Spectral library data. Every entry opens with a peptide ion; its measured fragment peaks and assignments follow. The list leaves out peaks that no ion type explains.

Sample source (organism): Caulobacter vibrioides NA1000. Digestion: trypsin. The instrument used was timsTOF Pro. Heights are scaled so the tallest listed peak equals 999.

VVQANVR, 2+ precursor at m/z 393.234
257.159 15 y2-NH3
274.183 24 y2
314.143 41 internal QAN
343.699 20 y6++
371.199 62 y3-NH3
388.229 80 y3
413.212 34 internal VQAN
442.238 53 y4-NH3
459.266 346 y4
512.279 14 b5
587.325 999 y5
686.393 278 y6
Est. probability: 0.99

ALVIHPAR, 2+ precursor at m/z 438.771
228.146 21 y2-H2O
240.638 24 y4++
246.152 17 y2
284.192 149 b3
297.179 46 y5++
306.157 32 internal HPA
325.196 20 y3-H2O
326.180 89 y3-NH3
343.207 635 y3
346.713 70 y6++
350.216 250 internal VIH
462.254 37 y4-H2O
480.267 999 y4
534.338 37 b5
593.347 999 y5
692.420 767 y6
805.506 123 y7
Est. probability: 0.99

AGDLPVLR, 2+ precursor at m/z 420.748
242.666 46 y4++
244.090 122 b3
387.270 102 y3
467.299 62 y4-NH3
484.323 999 y4
597.407 203 y5
694.421 15 y6-H2O
712.433 135 y6
752.430 21 y7-NH3
769.454 222 y7
Est. probability: 0.99

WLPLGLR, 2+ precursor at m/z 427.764
272.175 115 a2
288.200 35 y2
300.171 13 b2
345.224 143 y3
458.306 175 y4
555.359 999 y5
668.438 13 y6
Est. probability: 0.99